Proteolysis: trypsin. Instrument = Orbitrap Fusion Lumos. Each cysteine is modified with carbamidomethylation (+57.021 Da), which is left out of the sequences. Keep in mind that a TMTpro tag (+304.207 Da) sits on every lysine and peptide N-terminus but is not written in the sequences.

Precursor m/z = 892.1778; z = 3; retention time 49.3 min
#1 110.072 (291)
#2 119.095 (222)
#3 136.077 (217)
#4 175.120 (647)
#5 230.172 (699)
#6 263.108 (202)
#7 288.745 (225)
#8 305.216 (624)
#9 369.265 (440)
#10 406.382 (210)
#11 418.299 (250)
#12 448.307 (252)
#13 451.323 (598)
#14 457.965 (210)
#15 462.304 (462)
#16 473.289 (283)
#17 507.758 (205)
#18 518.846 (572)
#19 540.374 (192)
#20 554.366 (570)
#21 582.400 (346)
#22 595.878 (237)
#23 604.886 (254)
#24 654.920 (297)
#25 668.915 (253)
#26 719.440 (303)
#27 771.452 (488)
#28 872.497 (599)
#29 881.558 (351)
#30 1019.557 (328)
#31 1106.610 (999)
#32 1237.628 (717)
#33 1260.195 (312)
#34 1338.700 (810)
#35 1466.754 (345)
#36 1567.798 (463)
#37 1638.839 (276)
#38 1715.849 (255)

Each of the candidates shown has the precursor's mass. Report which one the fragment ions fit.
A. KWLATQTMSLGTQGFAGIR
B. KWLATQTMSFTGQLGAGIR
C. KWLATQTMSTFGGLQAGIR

Best fit: B

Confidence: 0.99
Fragment ions: 175.120 = y1; 305.216 = intact tag; 369.265 = b1^2; 462.304 = b2^2; 473.289 = y5; 518.846 = b3^2; 554.366 = b4^2; 595.878 = b5-H2O^2; 604.886 = b5^2; 668.915 = b6^2; 719.440 = b7^2; 771.452 = y8; 872.497 = y9; 1019.557 = y10; 1106.610 = y11; 1237.628 = y12; 1338.700 = y13; 1466.754 = y14; 1567.798 = y15; 1638.839 = y16